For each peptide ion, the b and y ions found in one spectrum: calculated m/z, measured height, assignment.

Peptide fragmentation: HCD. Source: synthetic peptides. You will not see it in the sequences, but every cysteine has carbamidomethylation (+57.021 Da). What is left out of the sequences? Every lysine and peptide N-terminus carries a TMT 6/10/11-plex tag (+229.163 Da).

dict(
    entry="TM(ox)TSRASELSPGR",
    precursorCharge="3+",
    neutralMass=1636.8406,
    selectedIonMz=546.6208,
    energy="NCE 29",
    mzs=[655.335,529.309,530.281,816.421,175.119,555.277,732.372,745.384,416.225,329.193,411.721,658.352,478.253,611.819,666.333,486.765,580.805,331.218,579.301,654.322,447.239,165.100,490.755],
    intensities=[100.0,80.4,76.1,60.9,56.5,52.2,50.0,47.8,45.7,34.8,32.6,26.1,23.9,23.9,17.4,15.2,13.0,10.9,10.9,10.9,6.5,4.3,4.3],
    label=["b10^2","y5","y10^2","y8","y1","b8^2","b12^2","y7","y4","y3","b5^2","y6","b2","b9^2","b4","y9^2","y11^2","b1","b3","y12^2","b6^2","y3^2","b7^2"]
)

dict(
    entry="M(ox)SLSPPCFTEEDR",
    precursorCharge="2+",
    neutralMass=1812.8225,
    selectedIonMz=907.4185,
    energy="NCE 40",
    mzs=[175.119,1150.483,290.146,419.188,1350.599,1237.515,664.354,1053.431,1437.631,796.347,464.238,548.231,649.279,377.206,956.378,577.322,575.745,527.219],
    intensities=[100.0,53.0,40.0,24.0,22.0,18.0,16.0,16.0,16.0,14.0,11.0,11.0,9.0,8.0,8.0,7.0,5.0,3.0],
    label=["y1","y9","y2","y3","y11","y10","b4","y8","y12","y6","b2","y4","y5","b1","y7","b3","y9^2","y8^2"]
)

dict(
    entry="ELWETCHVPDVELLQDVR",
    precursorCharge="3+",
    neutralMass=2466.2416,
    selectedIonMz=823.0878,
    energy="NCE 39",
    mzs=[274.187,1183.632,1048.497,787.419,888.466,472.297,658.376,175.119,971.552,359.213,593.282,743.441,630.357,872.484,1086.579,389.214,517.273,642.816,1282.700],
    intensities=[100.0,56.2,36.8,31.6,28.1,22.8,22.8,19.3,19.3,15.8,15.8,10.5,7.0,7.0,5.3,3.5,3.5,3.5,3.5],
    label=["y2","y10","b6","b4","b5","b2","b3","y1","y8","b1","b7^2","y6","y5","y7","y9","y3","y4","b8^2","y11"]
)

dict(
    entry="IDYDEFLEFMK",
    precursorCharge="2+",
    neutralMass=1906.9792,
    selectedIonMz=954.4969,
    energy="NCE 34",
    mzs=[458.281,736.371,376.276,654.385,1254.609,343.254,507.316,1012.482,865.414,1172.622,783.427,1450.713,896.511,1125.567,1565.740,1043.580,1401.678,621.345,1287.649,1532.718],
    intensities=[100.0,70.0,64.0,56.0,44.0,40.0,37.0,36.0,34.0,34.0,29.0,28.0,26.0,26.0,25.0,21.0,21.0,17.0,12.0,6.0],
    label=["b2","b4","y1","y3","b8","b1","y2","b6","b5","y7","y4","y9","y5","b7","y10","y6","b9","b3","y8","b10"]
)

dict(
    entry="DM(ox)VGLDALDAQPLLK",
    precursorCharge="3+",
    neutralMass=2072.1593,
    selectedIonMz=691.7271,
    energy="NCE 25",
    mzs=[699.497,350.252,947.471,376.276,489.360,1374.677,876.433,761.406,1060.555,602.444,1175.582,591.301,827.555,1246.619,648.322,898.592,1013.619,492.233],
    intensities=[100.0,40.0,25.3,18.7,16.0,14.7,13.3,12.0,12.0,8.0,8.0,6.7,6.7,6.7,5.3,2.7,2.7,1.3],
    label=["y4","y4^2","b7","y1","y2","b11","b6","b5","b8","y3","b9","b3","y5","b10","b4","y6","y7","b2"]
)

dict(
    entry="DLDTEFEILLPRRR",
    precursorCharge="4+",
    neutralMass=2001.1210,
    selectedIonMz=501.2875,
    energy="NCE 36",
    mzs=[573.308,458.281,600.372,526.838,462.317,175.119,674.356,803.398,345.197,405.775,664.893,349.233,292.691],
    intensities=[100.0,96.0,80.0,67.0,55.0,44.0,40.0,38.0,28.0,25.0,15.0,11.0,4.0],
    label=["b3","b2","y9^2","y8^2","y7^2","y1","b4","b5","b1","y6^2","y10^2","y5^2","y4^2"]
)

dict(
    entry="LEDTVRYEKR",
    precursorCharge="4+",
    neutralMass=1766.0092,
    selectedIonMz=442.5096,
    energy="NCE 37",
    mzs=[394.238,587.324,266.692,175.119,472.297,343.254,412.745,688.371,618.327,712.888,432.580,360.556,475.595,648.367,331.213,590.854,327.533,553.806,787.440],
    intensities=[100.0,100.0,69.0,52.0,42.0,39.0,33.0,23.0,21.0,16.0,12.0,7.0,7.0,5.0,4.0,4.0,3.0,3.0,3.0],
    label=["y7^3","b3","y2^2","y1","b2","b1","y4^2","b4","b8^2","y9^2","y8^3","y6^3","y9^3","y8^2","y3^2","y7^2","y5^3","b7^2","b5"]
)

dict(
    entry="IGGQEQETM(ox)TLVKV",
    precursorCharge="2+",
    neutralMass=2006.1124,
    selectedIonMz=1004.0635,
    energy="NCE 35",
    mzs=[475.344,343.254,714.398,842.457,574.413,687.497,585.356,1072.547,788.544,400.276,945.524,457.297,1433.714,1532.783,1320.630,1036.627,1219.583,1293.729,1664.873,935.580,1165.670,1422.771],
    intensities=[100.0,62.0,51.0,47.0,46.0,41.0,37.0,33.0,29.0,21.0,21.0,20.0,10.0,10.0,9.0,7.0,6.0,6.0,6.0,4.0,4.0,4.0],
    label=["y2","b1","b5","b6","y3","y4","b4","b8","y5","b2","b13^2","b3","b11","b12","b10","y7","b9","y9","y13","y6","y8","y10"]
)